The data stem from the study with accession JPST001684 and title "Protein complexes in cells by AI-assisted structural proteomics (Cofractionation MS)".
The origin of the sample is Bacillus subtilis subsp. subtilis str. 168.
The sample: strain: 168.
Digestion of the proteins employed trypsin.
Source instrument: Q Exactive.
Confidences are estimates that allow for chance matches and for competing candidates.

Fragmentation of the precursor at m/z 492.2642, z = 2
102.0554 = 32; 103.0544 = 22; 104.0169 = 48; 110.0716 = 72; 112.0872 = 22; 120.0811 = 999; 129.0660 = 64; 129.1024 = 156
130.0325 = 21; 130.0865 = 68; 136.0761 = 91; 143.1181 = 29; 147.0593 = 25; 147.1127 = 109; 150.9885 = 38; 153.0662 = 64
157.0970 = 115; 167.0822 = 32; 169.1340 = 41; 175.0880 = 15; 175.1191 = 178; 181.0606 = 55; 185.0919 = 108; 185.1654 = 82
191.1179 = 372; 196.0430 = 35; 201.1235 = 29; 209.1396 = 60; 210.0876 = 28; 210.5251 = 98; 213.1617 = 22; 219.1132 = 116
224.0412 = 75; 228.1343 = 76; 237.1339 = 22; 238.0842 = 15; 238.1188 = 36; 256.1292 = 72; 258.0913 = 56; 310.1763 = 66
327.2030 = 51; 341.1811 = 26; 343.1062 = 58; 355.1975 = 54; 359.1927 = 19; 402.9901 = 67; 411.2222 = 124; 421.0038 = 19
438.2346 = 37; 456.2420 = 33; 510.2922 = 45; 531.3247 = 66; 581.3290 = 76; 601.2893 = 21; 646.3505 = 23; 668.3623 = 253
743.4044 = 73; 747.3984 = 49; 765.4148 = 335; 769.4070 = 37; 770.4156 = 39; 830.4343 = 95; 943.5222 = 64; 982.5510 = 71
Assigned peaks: 120.0811 (imm. F), 191.1179 (a2), 765.4148 (y7), 668.3623 (y6), 129.1024 (y1-H2O), 411.2222 (y3), 219.1132 (b2), 157.0970 (internal PS-CO), 147.1127 (y1), 185.0919 (internal PS), 136.0761 (imm. Y), 581.3290 (y5), 256.1292 (internal APS), 130.0865 (y1-NH3), 310.1763 (y2), 355.1975 (internal PSAV), 747.3984 (y7-H2O), 510.2922 (y4), 238.1188 (internal APS-H2O), 456.2420 (internal PSAVT), 167.0822 (internal PS-H2O), 201.1235 (internal VT), 359.1927 (internal SAVT)
Plausible peptides:
  FAPSAVTYK | 99%
Chemical formula: C47H70N10O13
Theoretical neutral mass: 982.5124 Da
Precursor mass error: +1.5 ppm
Share of listed intensity explained: 62%
Bonds covered: 7 of 8
Organism: Bacillus subtilis
Neutral mass: 982.514 Da